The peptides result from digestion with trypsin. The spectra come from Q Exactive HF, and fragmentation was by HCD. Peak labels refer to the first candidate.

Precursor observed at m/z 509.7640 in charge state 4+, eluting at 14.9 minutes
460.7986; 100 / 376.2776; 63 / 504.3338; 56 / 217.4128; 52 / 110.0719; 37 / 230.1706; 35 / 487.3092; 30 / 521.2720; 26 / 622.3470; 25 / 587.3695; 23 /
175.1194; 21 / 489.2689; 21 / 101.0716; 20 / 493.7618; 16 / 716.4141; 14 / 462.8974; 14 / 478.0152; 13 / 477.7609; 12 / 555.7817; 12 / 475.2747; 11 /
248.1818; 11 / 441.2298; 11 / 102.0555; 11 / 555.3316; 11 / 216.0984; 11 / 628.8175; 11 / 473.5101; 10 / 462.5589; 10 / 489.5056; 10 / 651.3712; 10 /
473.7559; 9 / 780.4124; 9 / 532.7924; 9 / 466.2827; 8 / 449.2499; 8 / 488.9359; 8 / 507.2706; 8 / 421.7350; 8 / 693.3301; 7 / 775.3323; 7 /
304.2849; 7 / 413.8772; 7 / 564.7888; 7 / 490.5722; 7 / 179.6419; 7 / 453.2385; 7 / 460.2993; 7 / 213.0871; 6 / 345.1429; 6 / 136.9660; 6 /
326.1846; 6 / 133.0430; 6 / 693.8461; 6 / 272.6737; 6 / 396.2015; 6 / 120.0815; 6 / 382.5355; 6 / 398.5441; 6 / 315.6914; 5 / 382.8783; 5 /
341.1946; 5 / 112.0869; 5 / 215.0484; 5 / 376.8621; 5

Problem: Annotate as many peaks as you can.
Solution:
101.0716: imm Q
102.0555: imm E
110.0719: imm H
112.0869: imm R-17
230.1706: tag ion
326.1846: y3^2+
345.1429: int. SQE
376.2776: y1
376.8621: b7^3+
396.2015: b4^2+
462.5589: b9^3+
462.8974: b9^3+ isotope
487.3092: y2-17
493.7618: parent-64^4+
504.3338: y2
521.2720: b6^2+
555.7817: b7-18^2+
564.7888: b7^2+
587.3695: y3-64
628.8175: b8^2+
651.3712: y3
693.3301: b9^2+
716.4141: y4-64
780.4124: y4

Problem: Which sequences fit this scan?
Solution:
1. (tmt)-RM(ox)EELHSQEM(ox)QK(tmt) [99%]

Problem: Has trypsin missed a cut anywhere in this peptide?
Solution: Number missed: 1, directly after R1.

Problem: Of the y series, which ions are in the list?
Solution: y1, y2, y3 and y4.